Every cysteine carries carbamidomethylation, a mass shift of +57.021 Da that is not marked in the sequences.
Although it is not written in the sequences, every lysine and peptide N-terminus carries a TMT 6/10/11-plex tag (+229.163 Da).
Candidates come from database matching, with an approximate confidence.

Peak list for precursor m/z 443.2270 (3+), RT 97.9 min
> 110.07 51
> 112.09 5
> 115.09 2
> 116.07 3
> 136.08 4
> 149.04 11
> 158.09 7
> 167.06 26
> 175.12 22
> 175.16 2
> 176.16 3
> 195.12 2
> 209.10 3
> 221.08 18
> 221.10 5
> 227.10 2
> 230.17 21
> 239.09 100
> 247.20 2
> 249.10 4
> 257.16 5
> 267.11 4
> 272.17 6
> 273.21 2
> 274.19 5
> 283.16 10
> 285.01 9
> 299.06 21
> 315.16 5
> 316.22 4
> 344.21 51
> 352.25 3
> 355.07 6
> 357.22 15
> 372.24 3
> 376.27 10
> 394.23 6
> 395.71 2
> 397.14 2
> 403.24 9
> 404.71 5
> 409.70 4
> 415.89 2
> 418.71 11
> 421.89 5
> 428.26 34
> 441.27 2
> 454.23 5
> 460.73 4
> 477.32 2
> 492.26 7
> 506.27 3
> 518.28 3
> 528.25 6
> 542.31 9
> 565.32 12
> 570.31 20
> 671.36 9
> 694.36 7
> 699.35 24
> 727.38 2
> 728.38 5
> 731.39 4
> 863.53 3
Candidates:
1. NPEEHAM(+15.99)VR | firm
Mods: oxidation on M7 | Molecular formula: C52[13C]4H91N16[15N]O18S | Monoisotopic mass: 1326.6553 Da | Precursor error: +2.9 ppm | Explained intensity: 54% | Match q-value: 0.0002 | Protein match: Deoxyhypusine hydroxylase (CHLRE_10g435550v5, A8IGJ8) | Protein positions: 240-248 | Neutral mass: 1326.659 Da | Residues the ladder does not order: none
Fragment assignments: 110.07 = imm. H, 112.09 = imm. R-17, 158.09 = y1-17, 175.12 = y1, 230.17 = intact tag, 257.16 = y2-17, 274.19 = y2, 283.16 = y5-64(2+), 315.16 = y5(2+), 316.22 = a1, 344.21 = b1, 357.22 = y3-64, 409.70 = b5-18(2+), 418.71 = b5(2+), 421.89 = p-64(3+), 428.26 = y4-64, 441.27 = b2, 454.23 = b6(2+), 492.26 = y4, 542.31 = a3, 565.32 = y5-64, 570.31 = b3, 671.36 = a4, 694.36 = y6-64, 699.35 = b4

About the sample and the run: Sample: Chlamydomonas reinhardtii. For digestion, trypsin was used. Fragmentation by HCD.